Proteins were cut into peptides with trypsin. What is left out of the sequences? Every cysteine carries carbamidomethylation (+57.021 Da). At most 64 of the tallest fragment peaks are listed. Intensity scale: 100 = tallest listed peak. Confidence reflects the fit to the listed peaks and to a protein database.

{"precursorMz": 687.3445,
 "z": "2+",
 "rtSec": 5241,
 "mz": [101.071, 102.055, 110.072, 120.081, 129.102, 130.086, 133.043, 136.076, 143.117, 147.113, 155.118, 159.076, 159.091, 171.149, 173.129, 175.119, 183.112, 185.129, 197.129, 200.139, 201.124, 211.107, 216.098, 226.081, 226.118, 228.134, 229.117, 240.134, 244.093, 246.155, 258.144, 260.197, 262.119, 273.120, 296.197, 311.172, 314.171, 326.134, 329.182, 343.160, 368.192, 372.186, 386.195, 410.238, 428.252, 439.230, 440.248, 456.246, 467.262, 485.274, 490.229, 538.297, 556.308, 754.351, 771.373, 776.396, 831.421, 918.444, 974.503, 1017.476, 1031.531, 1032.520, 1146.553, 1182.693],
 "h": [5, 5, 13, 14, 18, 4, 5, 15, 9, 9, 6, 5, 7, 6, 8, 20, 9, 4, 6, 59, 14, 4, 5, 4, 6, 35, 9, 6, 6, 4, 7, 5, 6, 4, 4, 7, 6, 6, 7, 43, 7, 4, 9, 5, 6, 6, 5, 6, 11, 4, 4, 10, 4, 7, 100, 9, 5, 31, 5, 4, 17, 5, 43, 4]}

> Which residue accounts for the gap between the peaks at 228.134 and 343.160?
Measured gap 115.026 versus residue mass 115.027: a match to aspartate (D).

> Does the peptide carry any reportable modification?
No, none.

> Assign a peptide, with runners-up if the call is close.
NIDLFPQNQER (secure)

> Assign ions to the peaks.
immonium Q 101.071 | immonium E 102.055 | immonium F 120.081 | y(1) 175.119 | a(2) 200.139 | internal ID-CO 201.124 | b(2)-NH3 211.107 | internal PQ 226.118 | b(2) 228.134 | internal ID 229.117 | b(3)-NH3 326.134 | b(3) 343.160 | y(6)++ 386.195 | a(4) 428.252 | b(4) 456.246 | y(6)-NH3 754.351 | y(6) 771.373 | y(7) 918.444 | y(8) 1031.531 | y(9) 1146.553